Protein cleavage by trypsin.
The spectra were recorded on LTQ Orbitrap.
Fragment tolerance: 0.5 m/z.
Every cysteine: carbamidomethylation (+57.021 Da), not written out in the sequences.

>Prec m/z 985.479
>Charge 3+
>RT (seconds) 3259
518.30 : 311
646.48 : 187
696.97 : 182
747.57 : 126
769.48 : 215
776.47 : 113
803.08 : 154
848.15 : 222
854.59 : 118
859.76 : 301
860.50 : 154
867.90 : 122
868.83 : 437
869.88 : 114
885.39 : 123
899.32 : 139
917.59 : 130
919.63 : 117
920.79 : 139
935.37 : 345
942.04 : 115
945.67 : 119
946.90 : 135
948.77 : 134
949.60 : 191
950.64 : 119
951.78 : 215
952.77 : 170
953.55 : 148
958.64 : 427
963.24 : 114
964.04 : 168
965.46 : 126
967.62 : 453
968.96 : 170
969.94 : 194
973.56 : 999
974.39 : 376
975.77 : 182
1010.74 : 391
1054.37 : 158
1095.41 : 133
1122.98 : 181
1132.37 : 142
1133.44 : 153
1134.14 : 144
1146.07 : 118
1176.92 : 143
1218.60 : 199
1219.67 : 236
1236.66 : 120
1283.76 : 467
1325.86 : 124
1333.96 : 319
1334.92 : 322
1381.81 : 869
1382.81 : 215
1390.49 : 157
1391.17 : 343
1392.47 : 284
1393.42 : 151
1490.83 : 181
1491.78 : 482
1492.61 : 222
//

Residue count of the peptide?
27 amino acid residues.

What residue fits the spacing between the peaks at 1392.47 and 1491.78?
It works out to 99.31, which fits valine (V) (residue mass 99.07).

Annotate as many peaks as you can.
518.30 → y4
646.48 → y5
696.97 → b13 2+
859.76 → b17 2+
917.59 → b18 2+
935.37 → y8
1010.74 → b19 2+
1054.37 → b20 2+
1132.37 → b11
1146.07 → b22-H2O 2+
1236.66 → y10
1283.76 → b24 2+
1333.96 → b25 2+
1381.81 → b26-H2O 2+
1390.49 → b26 2+
1392.47 → b13
1393.42 → b13 isotope
1491.78 → b14
1492.61 → b14 isotope

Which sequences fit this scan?
1) [+42.0106]-M[+15.9949]NSAGADEIGKLFVGGLDWSTTQETLR: 0.99

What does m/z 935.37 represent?
m/z 935.37 corresponds to y8, i.e. the last 8 residues (STTQETLR), charge 1+.